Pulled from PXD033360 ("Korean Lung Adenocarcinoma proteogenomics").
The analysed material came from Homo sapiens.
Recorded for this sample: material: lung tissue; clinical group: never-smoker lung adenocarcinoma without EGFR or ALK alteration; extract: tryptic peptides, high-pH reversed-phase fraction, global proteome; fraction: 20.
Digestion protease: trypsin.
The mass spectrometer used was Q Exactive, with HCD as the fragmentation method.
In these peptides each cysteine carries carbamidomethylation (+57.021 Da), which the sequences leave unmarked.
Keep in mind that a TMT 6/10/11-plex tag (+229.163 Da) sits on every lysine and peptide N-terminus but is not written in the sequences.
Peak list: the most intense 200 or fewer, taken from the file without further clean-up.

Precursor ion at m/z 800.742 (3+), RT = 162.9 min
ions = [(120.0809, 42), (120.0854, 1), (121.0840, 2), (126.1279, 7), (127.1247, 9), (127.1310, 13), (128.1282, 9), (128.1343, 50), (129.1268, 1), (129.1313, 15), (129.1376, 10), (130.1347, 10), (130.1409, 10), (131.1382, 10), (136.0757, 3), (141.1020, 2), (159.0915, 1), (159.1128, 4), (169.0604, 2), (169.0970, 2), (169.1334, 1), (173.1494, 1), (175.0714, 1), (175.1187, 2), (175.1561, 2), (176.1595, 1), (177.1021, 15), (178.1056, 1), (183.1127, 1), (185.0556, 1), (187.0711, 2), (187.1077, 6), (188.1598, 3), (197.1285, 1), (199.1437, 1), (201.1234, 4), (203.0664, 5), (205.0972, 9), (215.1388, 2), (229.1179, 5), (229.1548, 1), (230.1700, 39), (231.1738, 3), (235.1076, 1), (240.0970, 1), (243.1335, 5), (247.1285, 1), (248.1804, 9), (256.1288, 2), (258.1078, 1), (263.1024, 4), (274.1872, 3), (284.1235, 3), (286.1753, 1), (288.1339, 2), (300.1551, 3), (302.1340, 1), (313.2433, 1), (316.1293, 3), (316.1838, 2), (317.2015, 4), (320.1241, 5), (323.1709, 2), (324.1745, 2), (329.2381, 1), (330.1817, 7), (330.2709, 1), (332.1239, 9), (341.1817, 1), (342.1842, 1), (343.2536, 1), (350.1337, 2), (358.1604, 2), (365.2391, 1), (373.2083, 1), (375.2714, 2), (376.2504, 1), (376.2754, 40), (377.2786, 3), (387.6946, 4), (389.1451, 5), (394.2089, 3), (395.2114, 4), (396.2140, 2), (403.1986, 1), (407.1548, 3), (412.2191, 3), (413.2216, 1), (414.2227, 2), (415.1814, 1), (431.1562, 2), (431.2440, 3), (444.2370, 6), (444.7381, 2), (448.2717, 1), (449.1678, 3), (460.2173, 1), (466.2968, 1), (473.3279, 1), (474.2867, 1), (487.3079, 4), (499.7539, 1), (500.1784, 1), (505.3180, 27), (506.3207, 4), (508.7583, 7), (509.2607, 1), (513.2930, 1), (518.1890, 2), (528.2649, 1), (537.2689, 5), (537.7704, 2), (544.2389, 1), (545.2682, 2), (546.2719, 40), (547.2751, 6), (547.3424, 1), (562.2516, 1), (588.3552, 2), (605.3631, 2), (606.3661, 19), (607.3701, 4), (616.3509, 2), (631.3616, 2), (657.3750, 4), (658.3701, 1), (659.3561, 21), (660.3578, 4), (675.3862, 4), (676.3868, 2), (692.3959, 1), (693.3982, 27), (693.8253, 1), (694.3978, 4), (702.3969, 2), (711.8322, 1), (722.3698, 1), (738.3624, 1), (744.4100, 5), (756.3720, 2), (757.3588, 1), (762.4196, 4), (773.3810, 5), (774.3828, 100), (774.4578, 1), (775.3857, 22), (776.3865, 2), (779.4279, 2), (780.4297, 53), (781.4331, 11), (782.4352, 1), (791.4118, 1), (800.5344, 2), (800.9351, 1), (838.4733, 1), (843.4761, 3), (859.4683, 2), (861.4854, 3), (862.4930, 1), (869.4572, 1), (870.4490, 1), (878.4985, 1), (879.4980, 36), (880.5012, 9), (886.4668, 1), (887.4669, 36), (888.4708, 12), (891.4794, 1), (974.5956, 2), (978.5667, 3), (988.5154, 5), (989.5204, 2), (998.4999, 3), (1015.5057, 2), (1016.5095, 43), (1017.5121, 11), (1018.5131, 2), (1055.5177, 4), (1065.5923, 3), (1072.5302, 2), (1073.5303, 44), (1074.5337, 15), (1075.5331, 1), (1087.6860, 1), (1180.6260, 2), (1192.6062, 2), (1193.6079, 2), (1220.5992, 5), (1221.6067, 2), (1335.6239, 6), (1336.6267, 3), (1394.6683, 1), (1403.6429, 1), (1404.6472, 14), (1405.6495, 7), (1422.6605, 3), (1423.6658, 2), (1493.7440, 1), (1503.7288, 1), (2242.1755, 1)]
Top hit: SNDIDLEGFDSVVSSTEK, confident, 99%
PTMs: only the fixed ones
Molecular formula: C97[13C]8H168N22[15N]2O39
Share of listed intensity explained: 86%
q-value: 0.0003
From protein: SH3 domain-containing kinase-binding protein 1 (SH3KBP1, Q96B97)
Residues: 458-475
Protein's organism: Homo sapiens
Neutral mass: 2399.204 Da
Annotation: b5 (774.3828) | y5 (780.4297) | tag reporter (128.1343) | b8 (1073.5303) | b7 (1016.5095) | F immonium (120.0809) | y1 (376.2754) | b3 (546.2719) | tag ion (230.1700) | b6 (887.4669) | y6 (879.4980) | y4 (693.3982) | y2 (505.3180) | b5+i (775.3857) | b4 (659.3561) | y3 (606.3661) | b8+i (1074.5337) | tag reporter (129.1313) | int(GF-CO) (177.1021) | b11-H2O (1404.6472) | tag reporter (127.1310) | b6+i (888.4708) | y5+i (781.4331) | b7+i (1017.5121) | tag reporter (130.1409) | tag reporter (131.1382) | tag reporter (130.1347) | tag reporter (129.1376) | tag reporter (127.1247) | int(GF) (205.0972) | y6+i (880.5012) | tag reporter (128.1282) | int(FDS-H2O) (332.1239) | b11-H2O+i (1405.6495) | tag reporter (126.1279) | b10 (1335.6239) | int(SV) (187.1077) | b3+i (547.2751) | a7 (988.5154) | b9 (1220.5992) | int(DS) (203.0664) | int(LE) (243.1335) | int(GFD) (320.1241) | int(DI) (229.1179) | y2+i (506.3207) | b4+i (660.3578) | y5-H2O (762.4196) | y2-H2O (487.3079) | int(DI-CO) (201.1234) | y4+i (694.3978) | int(FD) (263.1024) | y3+i (607.3701) | b8-H2O (1055.5177) | int(SV-CO) (159.1128) | y4-H2O (675.3862) | b1 (317.2015) | y8 (1065.5923) | y6-H2O (861.4854) | b2 (431.2440) | b10+i (1336.6267) | tag ion+i (231.1738) | int(DSV-H2O) (284.1235) | y7 (978.5667) | y1+i (377.2786) | b11 (1422.6605) | int(GFDS) (407.1548) | int(LEG) (300.1551) | int(EGFD) (449.1678) | b7-H2O (998.4999) | F immonium+i (121.0840) | int(FDS) (350.1337) | a9 (1192.6062) | b11+i (1423.6658) | y3-H2O (588.3552) | y4-H2O+i (676.3868) | a6 (859.4683) | int(DLE) (358.1604) | int(EG) (187.0711) | b5-H2O (756.3720) | b5+2i (776.3865) | b9+i (1221.6067) | int(SV-H2O) (169.0970) | int(LE-CO) (215.1388) | y9 (1180.6260) | b2-NH3 (414.2227) | int(EG-H2O) (169.0604) | b7+2i (1018.5131) | a9+i (1193.6079) | a4 (631.3616) | a7+i (989.5204) | b8+2i (1075.5331) | b5-NH3 (757.3588) | b6-H2O (869.4572) | b12-H2O (1503.7288) | int(SVVS) (373.2083) | b3-H2O (528.2649) | int(DLEG) (415.1814) | int(DS-H2O) (185.0556) | a11 (1394.6683) | y6-H2O+i (862.4930) | int(SVV) (286.1753) | int(VV) (199.1437) | int(SS) (175.0714) | int(GF-CO)+i (178.1056) | int(FD-CO) (235.1076) | y5+2i (782.4352) | int(DSV) (302.1340) | tag reporter (129.1268)